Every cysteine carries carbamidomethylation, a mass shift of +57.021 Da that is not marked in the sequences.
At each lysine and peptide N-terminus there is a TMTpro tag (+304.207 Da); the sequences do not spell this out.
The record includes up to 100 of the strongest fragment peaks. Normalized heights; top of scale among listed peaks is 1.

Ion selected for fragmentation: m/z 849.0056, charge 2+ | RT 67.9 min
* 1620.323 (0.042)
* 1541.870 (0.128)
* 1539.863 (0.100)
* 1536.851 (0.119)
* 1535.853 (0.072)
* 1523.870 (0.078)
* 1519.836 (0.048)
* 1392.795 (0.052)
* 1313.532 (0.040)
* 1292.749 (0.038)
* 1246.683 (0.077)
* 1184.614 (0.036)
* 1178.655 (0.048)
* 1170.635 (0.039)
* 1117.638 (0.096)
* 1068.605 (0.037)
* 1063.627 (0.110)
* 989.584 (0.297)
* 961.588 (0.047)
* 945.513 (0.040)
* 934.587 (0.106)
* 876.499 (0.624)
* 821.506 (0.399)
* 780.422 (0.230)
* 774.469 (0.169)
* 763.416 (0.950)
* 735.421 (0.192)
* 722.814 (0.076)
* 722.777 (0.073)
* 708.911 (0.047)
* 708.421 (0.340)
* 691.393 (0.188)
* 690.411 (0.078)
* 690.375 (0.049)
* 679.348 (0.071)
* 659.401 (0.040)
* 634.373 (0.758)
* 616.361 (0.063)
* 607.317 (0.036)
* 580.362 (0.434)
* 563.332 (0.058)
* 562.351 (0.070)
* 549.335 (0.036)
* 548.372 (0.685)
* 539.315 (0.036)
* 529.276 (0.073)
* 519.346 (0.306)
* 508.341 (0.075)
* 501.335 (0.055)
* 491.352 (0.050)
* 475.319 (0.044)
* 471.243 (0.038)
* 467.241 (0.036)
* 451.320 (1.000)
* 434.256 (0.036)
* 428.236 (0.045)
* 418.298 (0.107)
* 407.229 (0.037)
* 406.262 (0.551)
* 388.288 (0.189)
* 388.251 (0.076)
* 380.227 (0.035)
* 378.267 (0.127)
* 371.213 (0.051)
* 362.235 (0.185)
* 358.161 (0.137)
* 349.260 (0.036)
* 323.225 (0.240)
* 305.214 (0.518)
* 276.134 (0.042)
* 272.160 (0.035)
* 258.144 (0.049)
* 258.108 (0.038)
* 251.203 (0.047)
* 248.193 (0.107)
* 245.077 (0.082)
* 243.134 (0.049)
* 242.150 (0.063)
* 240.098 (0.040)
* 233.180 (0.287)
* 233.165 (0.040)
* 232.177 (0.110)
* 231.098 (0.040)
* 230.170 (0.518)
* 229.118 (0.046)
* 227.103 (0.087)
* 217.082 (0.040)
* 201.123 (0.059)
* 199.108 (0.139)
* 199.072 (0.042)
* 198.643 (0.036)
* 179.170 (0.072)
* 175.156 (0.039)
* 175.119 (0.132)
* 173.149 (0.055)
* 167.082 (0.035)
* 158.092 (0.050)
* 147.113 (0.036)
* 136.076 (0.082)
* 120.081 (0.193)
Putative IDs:
1. TLDEILQEK, probability 0.99
Modified residues: only the fixed ones | Calculated mass: 1695.9904 Da | Intensity explained: 58% | Bond coverage: 8 of 8 | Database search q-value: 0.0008 | Protein match: Cyclin-dependent kinase 11B (Cdk11b, D4A3G2) | Organism: Rattus norvegicus | Precursor neutral mass: 1695.997 Da | Residues whose order the peaks leave open: none
Explained peaks:
m/z 451.320: y(1)
m/z 763.416: b(4)
m/z 634.373: b(3)
m/z 876.499: b(5)
m/z 406.262: b(1)
m/z 305.214: intact tag
m/z 580.362: y(2)
m/z 821.506: y(4)
m/z 708.421: y(3)
m/z 519.346: b(2)
m/z 989.584: b(6)
m/z 735.421: a(4)
m/z 691.393: y(3)-17
m/z 358.161: internal LDE
m/z 378.267: a(1)
m/z 1063.627: y(6)
m/z 934.587: y(5)
m/z 1117.638: b(7)
m/z 245.077: internal DE
m/z 690.411: y(3)-18
m/z 1246.683: b(8)
m/z 562.351: y(2)-18
m/z 616.361: b(3)-18
m/z 242.150: internal LQ
m/z 201.123: internal LD-28
m/z 563.332: y(2)-17
m/z 501.335: b(2)-18
m/z 491.352: a(2)
m/z 243.134: internal EI
m/z 1178.655: y(7)
m/z 961.588: a(6)
m/z 229.118: internal LD
m/z 217.082: internal DE-28
m/z 240.098: internal QE-18
m/z 471.243: internal LDEI
m/z 258.108: internal QE

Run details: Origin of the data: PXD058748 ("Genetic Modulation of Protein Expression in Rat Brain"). The sample is from Rattus norvegicus. Sample details: material: whole brain. The protease here was trypsin. Peptides were fragmented with HCD and the spectra were recorded on Orbitrap Fusion.